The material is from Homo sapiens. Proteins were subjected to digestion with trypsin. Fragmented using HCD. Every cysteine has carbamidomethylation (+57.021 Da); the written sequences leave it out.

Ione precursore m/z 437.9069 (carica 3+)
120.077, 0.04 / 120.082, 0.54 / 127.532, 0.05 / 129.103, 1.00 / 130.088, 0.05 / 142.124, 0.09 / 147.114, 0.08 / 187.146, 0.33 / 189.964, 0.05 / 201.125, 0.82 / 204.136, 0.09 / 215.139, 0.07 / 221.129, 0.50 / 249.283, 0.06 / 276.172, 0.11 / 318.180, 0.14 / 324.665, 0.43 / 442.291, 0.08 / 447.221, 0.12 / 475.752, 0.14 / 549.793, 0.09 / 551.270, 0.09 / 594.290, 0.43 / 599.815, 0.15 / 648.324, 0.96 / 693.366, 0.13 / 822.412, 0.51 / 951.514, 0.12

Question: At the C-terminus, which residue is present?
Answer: Lysine, written K.

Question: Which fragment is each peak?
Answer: 120.08: imm F, 129.10: y1-H2O, 130.09: y1-NH3, 147.11: y1, 187.15: a2, 204.14: y2, 215.14: b2, 318.18: y3, 447.22: y4, 475.75: y8++, 594.29: y5, 599.82: y10++, 693.37: y6, 822.41: y7

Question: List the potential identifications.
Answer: LTFKEVFENGK (secure)

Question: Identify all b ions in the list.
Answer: b2.

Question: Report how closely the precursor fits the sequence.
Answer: Since the calculated m/z is 437.9030, the error works out to +9.0 ppm.